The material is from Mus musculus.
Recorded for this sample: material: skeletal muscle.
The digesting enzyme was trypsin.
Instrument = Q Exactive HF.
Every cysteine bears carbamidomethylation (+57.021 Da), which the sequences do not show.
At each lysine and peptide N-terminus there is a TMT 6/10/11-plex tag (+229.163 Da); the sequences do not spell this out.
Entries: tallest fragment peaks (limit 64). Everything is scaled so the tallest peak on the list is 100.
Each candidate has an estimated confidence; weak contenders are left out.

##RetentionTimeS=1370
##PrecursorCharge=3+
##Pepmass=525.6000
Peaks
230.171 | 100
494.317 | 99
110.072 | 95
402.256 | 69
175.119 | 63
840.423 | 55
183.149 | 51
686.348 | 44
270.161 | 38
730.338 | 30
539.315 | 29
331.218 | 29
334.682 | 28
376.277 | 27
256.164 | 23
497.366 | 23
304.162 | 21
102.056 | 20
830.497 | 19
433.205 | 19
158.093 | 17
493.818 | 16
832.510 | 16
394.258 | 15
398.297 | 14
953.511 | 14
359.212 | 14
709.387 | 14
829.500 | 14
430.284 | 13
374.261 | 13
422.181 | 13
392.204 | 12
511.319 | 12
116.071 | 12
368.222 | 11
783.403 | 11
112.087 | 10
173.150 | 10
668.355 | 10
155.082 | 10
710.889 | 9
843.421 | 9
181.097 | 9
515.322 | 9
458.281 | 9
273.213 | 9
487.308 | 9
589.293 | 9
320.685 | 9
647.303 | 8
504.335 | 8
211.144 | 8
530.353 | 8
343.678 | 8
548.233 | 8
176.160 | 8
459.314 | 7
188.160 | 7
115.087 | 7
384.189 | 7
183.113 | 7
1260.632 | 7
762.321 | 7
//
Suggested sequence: TAHEIM(ox)VDEER
Est. probability: 90%
Other contenders: nothing close
Formula: C62[13C]4H108N17[15N]O24S | Calculated monoisotopic mass: 1573.7609 Da | Mass error: +10.9 ppm | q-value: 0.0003 | Neutral mass: 1573.778 Da
Peak assignments:
102.06	imm(E)
110.07	imm(H)
112.09	imm(R-17)
158.09	y1-17
175.12	y1
230.17	whole tag
270.16	b3^2
304.16	y2
331.22	b1
334.68	b4^2
374.26	a2
402.26	b2
433.21	y3
511.32	a3
539.32	b3
548.23	y4
647.30	y5
668.36	b4
730.34	y6-64
843.42	y7-64